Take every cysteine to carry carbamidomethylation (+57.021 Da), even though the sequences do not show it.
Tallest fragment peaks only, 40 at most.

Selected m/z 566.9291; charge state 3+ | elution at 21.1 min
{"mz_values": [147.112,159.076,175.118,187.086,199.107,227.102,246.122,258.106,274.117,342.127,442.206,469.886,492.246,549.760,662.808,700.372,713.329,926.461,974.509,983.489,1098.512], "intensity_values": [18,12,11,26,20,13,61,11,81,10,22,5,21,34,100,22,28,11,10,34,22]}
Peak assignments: 147.112 (y1); 199.107 (TP internal); 227.102 (PE internal); 246.122 (a2); 274.117 (b2); 342.127 (PEN(deam) internal); 442.206 (y13^3); 492.246 (y10^2); 549.760 (y11^2); 662.808 (y13^2); 700.372 (y7); 713.329 (y14^2); 926.461 (y9); 983.489 (y10); 1098.512 (y11)
Best candidate: SWTPEN(deam)GPEGGRPGEK
Est. probability: 90%
Formula: C72H107N21O27; Calculated monoisotopic mass: 1697.7645 Da; Explained intensity: 87%

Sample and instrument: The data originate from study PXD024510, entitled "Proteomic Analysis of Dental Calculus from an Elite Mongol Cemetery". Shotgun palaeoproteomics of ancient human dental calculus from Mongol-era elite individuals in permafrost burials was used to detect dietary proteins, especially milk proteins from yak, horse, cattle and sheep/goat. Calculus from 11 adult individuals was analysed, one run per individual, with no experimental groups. Recorded for this sample: organism: Homo sapiens; material: dental calculus (archaeological); extract: SP3 protein extraction, trypsin digest. Digestion enzyme: trypsin.